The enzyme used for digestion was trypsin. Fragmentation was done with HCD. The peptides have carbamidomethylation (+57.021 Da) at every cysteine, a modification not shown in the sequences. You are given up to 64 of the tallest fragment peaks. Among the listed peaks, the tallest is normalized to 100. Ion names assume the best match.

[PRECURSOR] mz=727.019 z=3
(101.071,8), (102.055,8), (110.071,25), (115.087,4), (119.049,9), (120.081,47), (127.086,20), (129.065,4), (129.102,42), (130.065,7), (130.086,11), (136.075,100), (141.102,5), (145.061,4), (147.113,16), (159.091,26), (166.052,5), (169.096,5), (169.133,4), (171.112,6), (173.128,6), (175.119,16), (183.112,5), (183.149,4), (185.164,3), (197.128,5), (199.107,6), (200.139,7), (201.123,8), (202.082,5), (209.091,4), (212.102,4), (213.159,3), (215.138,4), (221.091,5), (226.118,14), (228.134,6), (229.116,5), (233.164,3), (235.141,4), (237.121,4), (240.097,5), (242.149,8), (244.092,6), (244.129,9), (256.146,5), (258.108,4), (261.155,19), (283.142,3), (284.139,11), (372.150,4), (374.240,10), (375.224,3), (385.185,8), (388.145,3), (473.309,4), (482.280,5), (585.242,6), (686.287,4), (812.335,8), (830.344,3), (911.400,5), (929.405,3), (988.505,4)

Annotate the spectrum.
imm(Y) (136.075), y1-H2O (129.102), imm(W) (159.091), y2 (261.155), y1 (147.113), y1-NH3 (130.086), y3 (374.240), y2-NH3 (244.129), imm(E) (102.055), imm(Q) (101.071), b7-H2O (812.335), b3 (385.185), a2 (171.112), internal PWWD (585.242), b2 (199.107), b8-H2O (911.400), y4 (473.309), internal NEQ (372.150), y9 (988.505), b5 (686.287), b7 (830.344), b8 (929.405), internal GSNE (388.145)

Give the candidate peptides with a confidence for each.
TPWWDGSVVYGSNEQVLNK 99%

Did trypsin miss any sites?
No missed cleavages.